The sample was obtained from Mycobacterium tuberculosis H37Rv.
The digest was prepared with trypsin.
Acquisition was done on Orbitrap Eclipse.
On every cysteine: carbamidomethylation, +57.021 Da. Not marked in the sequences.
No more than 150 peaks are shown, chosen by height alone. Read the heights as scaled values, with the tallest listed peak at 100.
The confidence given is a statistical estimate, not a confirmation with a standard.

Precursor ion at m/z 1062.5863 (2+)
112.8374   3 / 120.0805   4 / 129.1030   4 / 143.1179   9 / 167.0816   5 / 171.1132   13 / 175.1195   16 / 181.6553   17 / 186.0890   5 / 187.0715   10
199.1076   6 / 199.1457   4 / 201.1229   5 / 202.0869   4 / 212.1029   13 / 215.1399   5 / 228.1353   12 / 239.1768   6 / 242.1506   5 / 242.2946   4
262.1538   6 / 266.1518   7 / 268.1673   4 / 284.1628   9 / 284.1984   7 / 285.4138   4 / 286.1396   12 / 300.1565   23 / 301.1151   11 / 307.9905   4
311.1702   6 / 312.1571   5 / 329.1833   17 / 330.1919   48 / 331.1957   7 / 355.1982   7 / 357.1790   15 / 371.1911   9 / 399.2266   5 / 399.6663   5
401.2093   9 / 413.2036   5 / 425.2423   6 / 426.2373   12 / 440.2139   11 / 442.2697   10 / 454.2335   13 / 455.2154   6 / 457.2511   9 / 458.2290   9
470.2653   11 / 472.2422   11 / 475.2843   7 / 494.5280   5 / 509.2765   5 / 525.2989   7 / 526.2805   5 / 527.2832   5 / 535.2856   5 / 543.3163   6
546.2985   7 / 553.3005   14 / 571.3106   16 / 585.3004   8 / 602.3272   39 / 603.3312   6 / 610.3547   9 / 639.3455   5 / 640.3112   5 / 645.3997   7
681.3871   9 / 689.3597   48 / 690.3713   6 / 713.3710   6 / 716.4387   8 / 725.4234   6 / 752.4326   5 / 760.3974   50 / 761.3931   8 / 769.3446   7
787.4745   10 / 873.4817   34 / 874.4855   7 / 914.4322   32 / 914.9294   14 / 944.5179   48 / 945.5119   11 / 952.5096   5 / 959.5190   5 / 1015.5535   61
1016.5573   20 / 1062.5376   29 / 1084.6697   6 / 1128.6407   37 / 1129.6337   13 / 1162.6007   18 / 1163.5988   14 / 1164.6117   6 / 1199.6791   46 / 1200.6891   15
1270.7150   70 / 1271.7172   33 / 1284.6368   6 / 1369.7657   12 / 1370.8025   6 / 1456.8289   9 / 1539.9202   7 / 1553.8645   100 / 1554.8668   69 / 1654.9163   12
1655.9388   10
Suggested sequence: AVGELTPSVAALAALASPGSVSR, very strong
PTMs: none | Formula: C92H158N26O31 | Bonds covered: 17 of 22 | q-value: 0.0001 | Protein: 3-phosphoshikimate 1-carboxyvinyltransferase (aroA, P9WPY5) | Protein positions: 308-330 | Neutral mass: 2123.158 Da
Fragment matches: 143.1179 -> a2, 171.1132 -> b2, 175.1195 -> y1, 187.0715 -> int(GE), 199.1076 -> int(TP), 215.1399 -> int(LT), 228.1353 -> b3, 242.1506 -> int(VAA), 262.1538 -> y2, 266.1518 -> int(PSV-H2O), 284.1628 -> int(PSV), 286.1396 -> int(VGE), 300.1565 -> int(GEL), 329.1833 -> a4, 355.1982 -> int(PSVA), 357.1790 -> b4, 399.2266 -> int(VGEL), 426.2373 -> int(PSVAA), 442.2697 -> a5, 470.2653 -> b5, 543.3163 -> a6, 553.3005 -> b6-H2O, 571.3106 -> b6, 585.3004 -> y6-NH3, 602.3272 -> y6, 603.3312 -> y6 iso1, 689.3597 -> y7, 760.3974 -> y8, 873.4817 -> y9, 874.4855 -> y9 iso1, 944.5179 -> y10, 1015.5535 -> y11, 1016.5573 -> y11 iso1, 1128.6407 -> y12, 1199.6791 -> y13, 1200.6891 -> y13 iso1, 1270.7150 -> y14, 1271.7172 -> y14 iso1, 1456.8289 -> y16, 1553.8645 -> y17, 1554.8668 -> y17 iso1, 1654.9163 -> y18